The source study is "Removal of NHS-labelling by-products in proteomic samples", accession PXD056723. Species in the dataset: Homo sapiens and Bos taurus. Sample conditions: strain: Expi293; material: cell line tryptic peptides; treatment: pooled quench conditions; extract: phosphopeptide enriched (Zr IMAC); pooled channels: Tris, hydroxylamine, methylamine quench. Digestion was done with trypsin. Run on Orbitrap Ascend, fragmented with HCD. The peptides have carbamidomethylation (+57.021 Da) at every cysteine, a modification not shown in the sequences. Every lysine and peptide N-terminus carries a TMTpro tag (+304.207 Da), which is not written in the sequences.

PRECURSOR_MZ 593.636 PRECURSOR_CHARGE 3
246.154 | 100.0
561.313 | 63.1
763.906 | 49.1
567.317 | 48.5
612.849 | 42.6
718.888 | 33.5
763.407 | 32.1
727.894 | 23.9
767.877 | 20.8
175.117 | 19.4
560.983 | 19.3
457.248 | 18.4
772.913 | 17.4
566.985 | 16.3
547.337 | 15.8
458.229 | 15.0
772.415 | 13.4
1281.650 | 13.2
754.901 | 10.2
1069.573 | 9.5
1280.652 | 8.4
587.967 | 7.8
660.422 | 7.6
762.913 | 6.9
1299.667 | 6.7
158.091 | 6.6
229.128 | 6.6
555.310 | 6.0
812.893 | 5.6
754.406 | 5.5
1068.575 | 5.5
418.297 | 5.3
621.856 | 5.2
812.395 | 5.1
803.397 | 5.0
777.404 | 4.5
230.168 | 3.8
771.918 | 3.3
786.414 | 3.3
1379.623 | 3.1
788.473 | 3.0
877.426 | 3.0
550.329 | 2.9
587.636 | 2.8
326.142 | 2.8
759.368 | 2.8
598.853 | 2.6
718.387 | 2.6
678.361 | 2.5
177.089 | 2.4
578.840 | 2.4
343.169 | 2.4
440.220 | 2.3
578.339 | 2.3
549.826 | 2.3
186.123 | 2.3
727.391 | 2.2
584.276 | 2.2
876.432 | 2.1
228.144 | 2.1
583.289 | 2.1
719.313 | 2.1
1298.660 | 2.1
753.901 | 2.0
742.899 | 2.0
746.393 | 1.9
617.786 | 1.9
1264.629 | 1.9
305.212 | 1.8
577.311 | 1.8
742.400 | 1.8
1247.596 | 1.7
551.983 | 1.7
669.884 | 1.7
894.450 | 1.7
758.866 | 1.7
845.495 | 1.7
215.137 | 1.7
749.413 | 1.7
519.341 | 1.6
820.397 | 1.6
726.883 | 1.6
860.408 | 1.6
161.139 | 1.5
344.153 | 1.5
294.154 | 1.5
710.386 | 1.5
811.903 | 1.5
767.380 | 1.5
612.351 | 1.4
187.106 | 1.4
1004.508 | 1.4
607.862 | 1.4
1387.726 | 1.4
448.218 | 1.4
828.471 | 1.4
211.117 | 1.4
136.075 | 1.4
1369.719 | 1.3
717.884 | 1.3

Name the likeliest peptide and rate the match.
LELQGPRGS[Phospho]PNAR (prob. 0.90)

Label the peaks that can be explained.
246.154: y2, 612.849: b9-H3PO4++, 175.117: y1, 560.983: precursor-H3PO4+++, 457.248: y4, 547.337: b2, 587.967: precursor-NH3+++, 660.422: b3, 158.091: y1-NH3, 229.128: y4++, 418.297: b1, 788.473: b4, 550.329: b7++ iso1, 587.636: precursor-H2O+++, 759.368: b11-NH3++ iso1, 718.387: b11-H3PO4++, 578.840: b8++ iso1, 343.169: y3-NH3, 440.220: y4-NH3, 578.339: b8++, 549.826: b7++, 228.144: y2-H2O, 583.289: y6-H3PO4, 305.212: cleaved tag, 758.866: b11-NH3++, 845.495: b5, 519.341: a2, 767.380: b11++, 828.471: b5-NH3